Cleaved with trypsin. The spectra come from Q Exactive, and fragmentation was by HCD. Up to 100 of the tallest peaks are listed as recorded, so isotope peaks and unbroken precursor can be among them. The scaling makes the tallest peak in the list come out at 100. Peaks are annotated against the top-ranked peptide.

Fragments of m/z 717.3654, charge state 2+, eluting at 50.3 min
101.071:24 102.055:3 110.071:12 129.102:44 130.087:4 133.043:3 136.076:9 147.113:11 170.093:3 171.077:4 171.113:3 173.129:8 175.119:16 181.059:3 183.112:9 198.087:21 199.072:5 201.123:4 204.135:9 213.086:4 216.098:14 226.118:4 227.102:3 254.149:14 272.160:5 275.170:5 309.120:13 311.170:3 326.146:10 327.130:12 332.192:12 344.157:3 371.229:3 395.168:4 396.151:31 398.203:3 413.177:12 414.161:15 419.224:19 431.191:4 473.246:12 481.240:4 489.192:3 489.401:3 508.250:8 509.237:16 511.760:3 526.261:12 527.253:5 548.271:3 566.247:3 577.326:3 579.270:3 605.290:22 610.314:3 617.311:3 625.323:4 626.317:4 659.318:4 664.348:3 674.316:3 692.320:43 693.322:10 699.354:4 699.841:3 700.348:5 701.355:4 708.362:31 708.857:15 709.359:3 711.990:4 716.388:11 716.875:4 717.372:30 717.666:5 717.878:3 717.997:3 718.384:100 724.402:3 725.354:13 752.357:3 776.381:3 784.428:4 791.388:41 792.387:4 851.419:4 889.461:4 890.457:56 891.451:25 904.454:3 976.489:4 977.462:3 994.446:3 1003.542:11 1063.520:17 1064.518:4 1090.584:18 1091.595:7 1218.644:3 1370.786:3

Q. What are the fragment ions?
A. 147.113 (y1 +K), 204.135 (y2 +G), 275.170 (y3 +A), 332.192 (y4 +G), 419.224 (y5 +S), 548.271 (y6 +E), 605.290 (y7 +G), 692.320 (y8 +S), 791.388 (y9 +V), 890.457 (y10 +V), 1003.542 (y11 +I), 1090.584 (y12 +S), 1218.644 (y13 +Q), 216.098 (b2 +QS), 344.157 (b3 +Q), 431.191 (b4 +S), 129.102 (y1-18), 130.087 (y1-17), 674.316 (y8-18), 198.087 (b2-18), 199.072 (b2-17), 326.146 (b3-18), 327.130 (b3-17), 413.177 (b4-18), 414.161 (b4-17), 526.261 (b5-18), 527.253 (b5-17), 625.323 (b6-18), 626.317 (b6-17), 724.402 (b7-18), 101.071 (a1), 708.362 (prec-18^2), 173.129 (internal-SI-28), 183.112 (internal-SI-18), 201.123 (internal-SI), 102.055 (immonium E), 693.322 (y8 M+1), 792.387 (y9 M+1), 1091.595 (y12 M+1)

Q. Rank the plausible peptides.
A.
* QSQSIVVSGESGAGK 0.99

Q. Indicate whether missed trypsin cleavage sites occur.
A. There are none.

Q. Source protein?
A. Uncharacterized protein (NEMVEDRAFT_v1g171362, A7SJR5), residues 143 to 157.